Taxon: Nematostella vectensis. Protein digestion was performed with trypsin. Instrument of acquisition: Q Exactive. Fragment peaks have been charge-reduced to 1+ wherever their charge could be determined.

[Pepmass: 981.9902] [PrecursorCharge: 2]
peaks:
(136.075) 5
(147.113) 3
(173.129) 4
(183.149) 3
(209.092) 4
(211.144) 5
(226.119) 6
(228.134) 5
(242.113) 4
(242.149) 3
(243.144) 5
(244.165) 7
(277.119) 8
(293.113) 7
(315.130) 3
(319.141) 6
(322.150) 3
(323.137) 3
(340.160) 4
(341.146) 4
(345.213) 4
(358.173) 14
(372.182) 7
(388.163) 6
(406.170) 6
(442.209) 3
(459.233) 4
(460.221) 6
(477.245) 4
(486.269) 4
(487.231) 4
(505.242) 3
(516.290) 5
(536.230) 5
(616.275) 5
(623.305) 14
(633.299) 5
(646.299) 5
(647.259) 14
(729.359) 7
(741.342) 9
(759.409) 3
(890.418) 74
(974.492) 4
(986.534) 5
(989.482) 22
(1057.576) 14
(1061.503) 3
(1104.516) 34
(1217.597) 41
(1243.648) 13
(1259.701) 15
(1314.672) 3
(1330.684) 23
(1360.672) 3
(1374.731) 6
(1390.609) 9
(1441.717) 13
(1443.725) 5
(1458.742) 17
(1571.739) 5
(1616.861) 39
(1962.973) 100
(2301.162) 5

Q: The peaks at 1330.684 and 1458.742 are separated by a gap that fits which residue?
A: Difference 128.058, in line with glutamine (Q) (residue mass 128.059).

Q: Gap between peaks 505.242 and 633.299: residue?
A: The residue matching the gap of 128.057 is glutamine (Q), residue mass 128.059.

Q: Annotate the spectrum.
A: {"147.11": "y1+", "244.17": "y2+", "486.27": "y5+", "646.30": "y6+", "890.42": "y8+", "989.48": "y9+", "1104.52": "y10+", "1217.60": "y11+", "1330.68": "y12+", "1458.74": "y13+", "319.14": "b3+", "406.17": "b4+", "505.24": "b5+", "633.30": "b6+", "974.49": "b9+", "1441.72": "y13-NH3+", "388.16": "b4-H2O+", "487.23": "b5-H2O+", "616.28": "b6-NH3+", "729.36": "b7-NH3+", "477.25": "a5+", "1962.97": "parent+", "226.12": "int QP", "228.13": "int VQ", "242.15": "int QI", "340.16": "int GGQP", "358.17": "int GNSV", "647.26": "int PFC[Carbamidomethyl]GGQ"}

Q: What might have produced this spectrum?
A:
1. FGNSVQIIDVPFC[Carbamidomethyl]GGQPK - 99%

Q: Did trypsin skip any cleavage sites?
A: Zero.